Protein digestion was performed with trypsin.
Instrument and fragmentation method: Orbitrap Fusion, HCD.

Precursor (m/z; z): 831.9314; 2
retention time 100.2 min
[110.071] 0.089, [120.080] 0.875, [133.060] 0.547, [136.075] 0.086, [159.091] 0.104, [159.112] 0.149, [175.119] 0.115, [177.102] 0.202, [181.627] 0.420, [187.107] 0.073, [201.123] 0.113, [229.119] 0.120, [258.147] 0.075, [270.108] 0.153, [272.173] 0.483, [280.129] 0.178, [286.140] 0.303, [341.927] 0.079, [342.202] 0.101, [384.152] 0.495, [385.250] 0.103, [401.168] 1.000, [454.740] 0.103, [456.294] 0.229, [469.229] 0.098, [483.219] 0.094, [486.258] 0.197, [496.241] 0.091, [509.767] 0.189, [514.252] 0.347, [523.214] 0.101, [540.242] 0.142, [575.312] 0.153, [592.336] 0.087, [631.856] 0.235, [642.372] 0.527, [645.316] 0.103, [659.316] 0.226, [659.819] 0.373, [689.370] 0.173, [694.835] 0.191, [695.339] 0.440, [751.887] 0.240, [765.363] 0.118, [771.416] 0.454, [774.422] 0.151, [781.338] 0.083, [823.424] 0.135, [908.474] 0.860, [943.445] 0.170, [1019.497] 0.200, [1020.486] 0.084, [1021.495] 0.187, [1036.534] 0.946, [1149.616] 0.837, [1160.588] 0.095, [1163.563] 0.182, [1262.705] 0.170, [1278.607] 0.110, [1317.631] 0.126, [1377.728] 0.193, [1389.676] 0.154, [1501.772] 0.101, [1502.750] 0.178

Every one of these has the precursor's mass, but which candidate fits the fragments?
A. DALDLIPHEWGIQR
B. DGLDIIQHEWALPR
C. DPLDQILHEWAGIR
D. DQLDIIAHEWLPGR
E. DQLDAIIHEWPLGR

Pick B, DGLDIIQHEWALPR. Matched fragment ions of the b and y series: 2 for A, 20 for B, 3 for C, 2 for D and 3 for E.

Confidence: confident, 99%
Peaks accounted for: 401.17: b4 | 1036.53: y8 | 908.47: y7 | 1149.62: y9 | 642.37: y5 | 272.17: y2 | 771.42: y6 | 514.25: b5 | 286.14: b3 | 631.86: y10 2+ | 456.29: y4 | 1019.50: y8-NH3 | 486.26: a5 | 1377.73: y11 | 509.77: y8-H2O 2+ | 1021.50: b9 | 689.37: y11 2+ | 1262.71: y10 | 575.31: y9 2+ | 774.42: y13 2+ | 823.42: p-NH3 2+ | 229.12: internal LD | 175.12: y1 | 201.12: internal LD-CO | 1278.61: b11 | 159.09: imm W | 454.74: y7 2+ | 342.20: internal LDI | 496.24: b5-H2O | 110.07: imm H | 258.15: a3